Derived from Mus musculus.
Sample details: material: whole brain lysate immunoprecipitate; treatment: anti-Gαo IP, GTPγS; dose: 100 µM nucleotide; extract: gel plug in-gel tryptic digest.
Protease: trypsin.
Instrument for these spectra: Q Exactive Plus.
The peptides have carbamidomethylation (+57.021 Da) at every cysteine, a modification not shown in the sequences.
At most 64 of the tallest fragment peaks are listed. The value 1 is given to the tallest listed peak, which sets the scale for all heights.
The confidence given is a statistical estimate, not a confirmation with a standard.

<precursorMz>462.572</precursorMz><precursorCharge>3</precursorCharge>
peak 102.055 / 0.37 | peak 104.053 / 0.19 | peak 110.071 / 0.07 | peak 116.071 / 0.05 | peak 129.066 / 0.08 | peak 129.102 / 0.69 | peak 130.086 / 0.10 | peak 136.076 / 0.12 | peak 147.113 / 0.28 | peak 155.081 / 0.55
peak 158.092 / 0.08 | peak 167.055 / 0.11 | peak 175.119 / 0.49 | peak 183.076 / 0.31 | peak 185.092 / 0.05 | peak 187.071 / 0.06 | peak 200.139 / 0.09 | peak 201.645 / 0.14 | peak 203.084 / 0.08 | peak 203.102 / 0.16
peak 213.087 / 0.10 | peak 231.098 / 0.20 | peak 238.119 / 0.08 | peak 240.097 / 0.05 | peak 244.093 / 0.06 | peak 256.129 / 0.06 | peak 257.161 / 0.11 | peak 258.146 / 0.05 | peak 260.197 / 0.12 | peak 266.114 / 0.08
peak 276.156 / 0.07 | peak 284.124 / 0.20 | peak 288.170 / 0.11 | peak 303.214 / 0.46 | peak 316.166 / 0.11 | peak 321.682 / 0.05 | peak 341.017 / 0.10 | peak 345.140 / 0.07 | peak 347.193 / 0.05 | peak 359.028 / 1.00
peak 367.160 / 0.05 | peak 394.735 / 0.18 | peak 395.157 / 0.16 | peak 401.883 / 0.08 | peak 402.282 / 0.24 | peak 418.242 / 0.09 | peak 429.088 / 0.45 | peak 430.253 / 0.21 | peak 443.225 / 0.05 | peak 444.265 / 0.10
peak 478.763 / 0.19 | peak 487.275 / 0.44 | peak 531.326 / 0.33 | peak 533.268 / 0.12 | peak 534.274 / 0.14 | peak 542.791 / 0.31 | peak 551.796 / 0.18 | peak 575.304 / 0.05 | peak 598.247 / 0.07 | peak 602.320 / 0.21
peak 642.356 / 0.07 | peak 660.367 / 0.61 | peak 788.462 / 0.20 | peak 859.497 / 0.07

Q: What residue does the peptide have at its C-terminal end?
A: Arginine, R.

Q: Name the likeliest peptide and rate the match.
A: [Gln->pyro-Glu]-QATENAKEEVKR (prob. 99%)

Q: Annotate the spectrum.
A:
- y5, 660.367
- a2, 155.081
- y1, 175.119
- y2, 303.214
- y8^2, 487.275
- imm(E), 102.055
- y4, 531.326
- b2, 183.076
- y9-18^2, 542.791
- y3, 402.282
- y7^2, 430.253
- y10^2, 602.320
- y6, 788.462
- b3, 284.124
- internal TE, 231.098
- y8-17^2, 478.763
- y9^2, 551.796
- y6^2, 394.735
- internal TE-28, 203.102
- b4-18, 395.157
- y3^2, 201.645
- y4-18^2, 257.161
- internal TE-18, 213.087
- internal AK, 200.139
- b3-18, 266.114
- y10^3, 401.883
- y1-17, 158.092
- y5-18, 642.356
- y7, 859.497
- b6, 598.247
- internal TEN, 345.140
- internal EN, 244.093
- a3, 256.129
- internal KE, 258.146
- internal ENAK, 443.225
- y5-18^2, 321.682